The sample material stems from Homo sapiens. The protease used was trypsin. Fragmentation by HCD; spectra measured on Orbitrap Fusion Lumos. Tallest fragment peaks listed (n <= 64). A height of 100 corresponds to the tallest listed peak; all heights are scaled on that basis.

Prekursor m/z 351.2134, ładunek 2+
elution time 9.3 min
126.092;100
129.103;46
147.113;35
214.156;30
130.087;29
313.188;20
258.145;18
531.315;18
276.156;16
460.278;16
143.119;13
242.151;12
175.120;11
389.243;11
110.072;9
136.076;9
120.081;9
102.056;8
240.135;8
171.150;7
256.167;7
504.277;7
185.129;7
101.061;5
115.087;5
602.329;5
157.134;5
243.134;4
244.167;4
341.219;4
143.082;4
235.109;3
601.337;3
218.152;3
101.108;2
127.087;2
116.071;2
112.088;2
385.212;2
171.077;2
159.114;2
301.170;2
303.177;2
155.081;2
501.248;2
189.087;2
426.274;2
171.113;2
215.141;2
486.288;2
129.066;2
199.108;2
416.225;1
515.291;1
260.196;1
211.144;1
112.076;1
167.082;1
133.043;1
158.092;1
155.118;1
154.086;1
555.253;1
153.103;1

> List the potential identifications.
AVAAIEK
Confidence: fairly confident

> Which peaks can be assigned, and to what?
immonium K 101.108, immonium E 102.056, internal-AA-CO 115.087, y1-H2O 129.103, y1-NH3 130.087, internal-AA 143.082, a2 143.119, y1 147.113, b2-H2O 153.103, internal-AI-CO 157.134, b2 171.113, internal-AI 185.129, a3 214.156, internal-IE-CO 215.141, b3 242.151, internal-IE 243.134, internal-AAI 256.167, y2-H2O 258.145, y2 276.156, b4 313.188, internal-AAIE 385.212, y3 389.243, b5 426.274, y4 460.278, y5 531.315

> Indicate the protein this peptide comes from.
L-serine dehydratase/L-threonine deaminase (SDS, P20132), residues 251 to 257.

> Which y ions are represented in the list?
y1, y2, y3, y4 and y5.

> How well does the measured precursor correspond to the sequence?
The error is +0.4 ppm, given a calculated m/z of 351.2132.